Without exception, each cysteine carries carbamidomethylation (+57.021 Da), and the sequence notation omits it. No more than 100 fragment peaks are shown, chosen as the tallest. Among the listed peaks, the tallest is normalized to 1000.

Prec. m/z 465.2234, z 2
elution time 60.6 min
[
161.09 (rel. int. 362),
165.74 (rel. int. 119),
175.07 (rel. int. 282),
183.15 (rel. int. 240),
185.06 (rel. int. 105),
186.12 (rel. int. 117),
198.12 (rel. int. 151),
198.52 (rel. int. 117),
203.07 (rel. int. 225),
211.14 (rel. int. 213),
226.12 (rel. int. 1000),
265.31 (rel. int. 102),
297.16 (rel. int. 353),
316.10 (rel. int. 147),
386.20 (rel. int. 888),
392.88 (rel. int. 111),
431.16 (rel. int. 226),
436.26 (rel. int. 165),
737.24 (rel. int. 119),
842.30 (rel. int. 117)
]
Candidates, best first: {"DSMPLPQAA": "99%"}
Monoisotopic mass: 928.4324 Da
Share of listed intensity explained: 84%
Backbone bonds with an ion: 4 of 8
Order not shown by the fragments: D1-S2, M3-P4, P6-Q7
Annotation:
161.09: y2
175.07: a2
183.15: internal-PL-CO
185.06: b2-H2O
198.12: internal-PQ-CO
203.07: b2
211.14: internal-PL
226.12: internal-PQ
297.16: internal-PQA
316.10: b3-H2O
386.20: y4
431.16: b4
436.26: internal-PLPQ

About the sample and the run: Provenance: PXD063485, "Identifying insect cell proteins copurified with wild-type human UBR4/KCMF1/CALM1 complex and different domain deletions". organism=Trichoplusia ni. Digestion protease: Asp-N. These are HCD spectra acquired on Orbitrap Exploris 480.